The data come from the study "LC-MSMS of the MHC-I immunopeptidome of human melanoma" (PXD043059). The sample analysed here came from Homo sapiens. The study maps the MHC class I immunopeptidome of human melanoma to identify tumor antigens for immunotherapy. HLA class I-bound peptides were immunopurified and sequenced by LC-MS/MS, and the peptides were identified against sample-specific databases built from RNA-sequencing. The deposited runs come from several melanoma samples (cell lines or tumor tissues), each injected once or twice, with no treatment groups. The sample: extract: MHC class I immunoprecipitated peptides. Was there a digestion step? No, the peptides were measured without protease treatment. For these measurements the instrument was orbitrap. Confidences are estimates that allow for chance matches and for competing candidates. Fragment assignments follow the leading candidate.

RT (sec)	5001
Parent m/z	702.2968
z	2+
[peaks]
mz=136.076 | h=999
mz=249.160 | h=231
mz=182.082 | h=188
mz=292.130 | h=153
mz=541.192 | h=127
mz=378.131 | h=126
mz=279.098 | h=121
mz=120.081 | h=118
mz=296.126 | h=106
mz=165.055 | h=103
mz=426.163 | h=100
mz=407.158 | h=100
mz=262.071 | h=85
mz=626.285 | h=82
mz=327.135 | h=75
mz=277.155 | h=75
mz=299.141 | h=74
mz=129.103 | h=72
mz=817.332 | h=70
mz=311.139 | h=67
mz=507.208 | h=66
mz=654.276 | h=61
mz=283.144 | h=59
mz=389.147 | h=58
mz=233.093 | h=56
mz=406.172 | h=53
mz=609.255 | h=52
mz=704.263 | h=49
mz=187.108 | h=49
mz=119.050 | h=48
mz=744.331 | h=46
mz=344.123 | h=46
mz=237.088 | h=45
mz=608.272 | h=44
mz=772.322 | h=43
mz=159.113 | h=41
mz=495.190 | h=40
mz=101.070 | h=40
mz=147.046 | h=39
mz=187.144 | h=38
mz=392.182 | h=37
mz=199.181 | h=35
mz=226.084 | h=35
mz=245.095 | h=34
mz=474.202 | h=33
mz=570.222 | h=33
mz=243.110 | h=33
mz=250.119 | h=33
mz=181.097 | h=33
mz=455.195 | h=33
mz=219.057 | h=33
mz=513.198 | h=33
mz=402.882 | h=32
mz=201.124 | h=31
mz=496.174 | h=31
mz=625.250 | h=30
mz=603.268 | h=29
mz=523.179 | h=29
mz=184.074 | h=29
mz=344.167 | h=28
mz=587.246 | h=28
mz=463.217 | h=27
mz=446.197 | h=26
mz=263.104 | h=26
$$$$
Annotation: 182.08 is y1, 296.13 is y2, 587.25 is y4, 277.16 is b2, 392.18 is b3, 507.21 is b4, 654.28 is b5, 817.33 is b6, 279.10 is y2-17, 406.17 is y3-18, 407.16 is y3-17, 570.22 is y4-17, 249.16 is a2, 626.29 is a5, 243.11 is internal-QN, 263.10 is internal-DF, 283.14 is internal-FY-28, 292.13 is internal-YQ, 299.14 is internal-YY-28, 311.14 is internal-FY, 327.14 is internal-YY, 378.13 is internal-DDF, 426.16 is internal-DFY, 455.20 is internal-YYQ, 474.20 is internal-FYY, 541.19 is internal-DDFY, 101.07 is imm(Q), 120.08 is imm(F), 136.08 is imm(Y)
Match: YLDDFYYQNY [almost certain]
PTMs: none
Formula: C68H82N12O21
Monoisotopic mass: 1402.5717 Da
Explained intensity: 69%
Backbone bonds with an ion: 7 of 9
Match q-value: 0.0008